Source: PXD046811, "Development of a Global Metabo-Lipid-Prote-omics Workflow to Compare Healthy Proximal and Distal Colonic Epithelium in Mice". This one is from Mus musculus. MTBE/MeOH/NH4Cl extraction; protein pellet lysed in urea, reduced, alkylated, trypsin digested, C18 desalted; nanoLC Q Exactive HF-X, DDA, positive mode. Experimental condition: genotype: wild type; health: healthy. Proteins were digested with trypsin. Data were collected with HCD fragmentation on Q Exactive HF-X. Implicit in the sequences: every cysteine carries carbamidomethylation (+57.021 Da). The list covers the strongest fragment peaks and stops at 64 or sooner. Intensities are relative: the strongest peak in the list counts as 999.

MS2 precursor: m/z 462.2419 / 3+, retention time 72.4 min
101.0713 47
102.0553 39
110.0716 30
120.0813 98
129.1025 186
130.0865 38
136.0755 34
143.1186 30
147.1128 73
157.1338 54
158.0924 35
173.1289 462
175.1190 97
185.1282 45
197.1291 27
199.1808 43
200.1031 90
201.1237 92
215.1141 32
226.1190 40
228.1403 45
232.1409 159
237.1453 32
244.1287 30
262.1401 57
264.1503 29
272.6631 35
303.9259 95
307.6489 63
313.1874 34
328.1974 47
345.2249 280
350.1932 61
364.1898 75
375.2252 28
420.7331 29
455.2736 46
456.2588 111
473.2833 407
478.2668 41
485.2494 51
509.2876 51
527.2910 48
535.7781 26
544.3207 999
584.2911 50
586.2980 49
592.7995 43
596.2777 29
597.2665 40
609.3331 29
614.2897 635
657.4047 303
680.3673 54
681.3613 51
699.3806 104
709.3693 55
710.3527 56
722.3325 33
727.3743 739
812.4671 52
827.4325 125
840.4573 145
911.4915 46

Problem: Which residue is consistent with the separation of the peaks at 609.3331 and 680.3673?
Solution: The gap equals 71.0342 and corresponds to alanine (A), which has a residue mass of 71.0371.

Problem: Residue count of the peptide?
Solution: The peptide is 12 residues long.

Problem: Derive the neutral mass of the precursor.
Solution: First m/z − 1.00728, then × 3: 1383.704 Da.

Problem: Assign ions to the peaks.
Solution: 147.1128 y1 | 262.1401 y2 | 375.2252 y3 | 609.3331 y5 | 680.3673 y6 | 827.4325 y7 | 478.2668 y8^2 | 535.7781 y9^2 | 592.7995 y10^2 | 201.1237 b2 | 129.1025 y1-18 | 130.0865 y1-17 | 244.1287 y2-18 | 584.2911 y10-17^2 | 173.1289 a2 | 120.0813 F immonium

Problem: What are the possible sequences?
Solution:
#1 SLNDKFASFIDK (very strong, 99%)
Apparently also in the isolation window: QRAEELLAQLGR (3+, m/z 461.93): 175.1190 y1 | 232.1409 y2 | 345.2249 y3 | 473.2833 y4 | 485.2494 b4 | 544.3207 y5 | 614.2897 b5 | 657.4047 y6 | 727.3743 b6 | 840.4573 b7 | 911.4915 b8